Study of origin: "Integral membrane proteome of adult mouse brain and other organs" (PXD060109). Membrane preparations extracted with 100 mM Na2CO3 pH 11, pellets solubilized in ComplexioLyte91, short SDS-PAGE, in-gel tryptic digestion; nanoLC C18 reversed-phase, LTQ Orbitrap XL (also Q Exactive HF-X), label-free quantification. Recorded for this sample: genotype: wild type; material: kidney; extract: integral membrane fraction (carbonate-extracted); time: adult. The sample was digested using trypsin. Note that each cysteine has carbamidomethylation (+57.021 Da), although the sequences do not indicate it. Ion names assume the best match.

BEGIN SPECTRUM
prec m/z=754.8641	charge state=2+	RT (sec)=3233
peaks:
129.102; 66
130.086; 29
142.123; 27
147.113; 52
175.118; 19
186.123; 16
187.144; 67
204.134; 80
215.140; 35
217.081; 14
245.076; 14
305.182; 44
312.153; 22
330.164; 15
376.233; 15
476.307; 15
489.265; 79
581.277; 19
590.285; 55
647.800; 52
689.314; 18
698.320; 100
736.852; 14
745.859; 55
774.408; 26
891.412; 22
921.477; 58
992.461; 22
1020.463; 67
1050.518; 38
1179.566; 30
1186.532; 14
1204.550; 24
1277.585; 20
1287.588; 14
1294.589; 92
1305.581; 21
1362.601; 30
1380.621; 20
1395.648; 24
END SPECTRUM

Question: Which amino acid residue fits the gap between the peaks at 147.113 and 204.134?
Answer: The interval measures 57.021 and matches glycine (G), residue mass 57.021.

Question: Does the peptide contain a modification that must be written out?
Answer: No, none.

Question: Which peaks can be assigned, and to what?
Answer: 147.113 (y1+) | 204.134 (y2+) | 305.182 (y3+) | 489.265 (y5+) | 774.408 (y7+) | 921.477 (y8+) | 1050.518 (y9+) | 1179.566 (y10+) | 590.285 (y10++) | 1294.589 (y11+) | 647.800 (y11++) | 1395.648 (y12+) | 698.320 (y12++) | 215.140 (b2+) | 330.164 (b3+) | 891.412 (b7+) | 1020.463 (b8+) | 1204.550 (b10+) | 1305.581 (b11+) | 1362.601 (b12+) | 129.102 (y1-H2O+) | 130.086 (y1-NH3+) | 186.123 (y2-H2O+) | 581.277 (y10-H2O++) | 689.314 (y12-H2O++) | 312.153 (b3-H2O+) | 1186.532 (b10-H2O+) | 1287.588 (b11-H2O+) | 187.144 (a2+) | 992.461 (a8+) | 745.859 (precursor-H2O++) | 217.081 (internal TD) | 245.076 (internal DE)

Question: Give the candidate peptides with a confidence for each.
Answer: LTDEEFREPSTGK (confidence 99%)

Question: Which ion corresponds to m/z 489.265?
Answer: The peak at m/z 489.265 is the ion y5+, which here means the last 5 residues (PSTGK), charge 1+.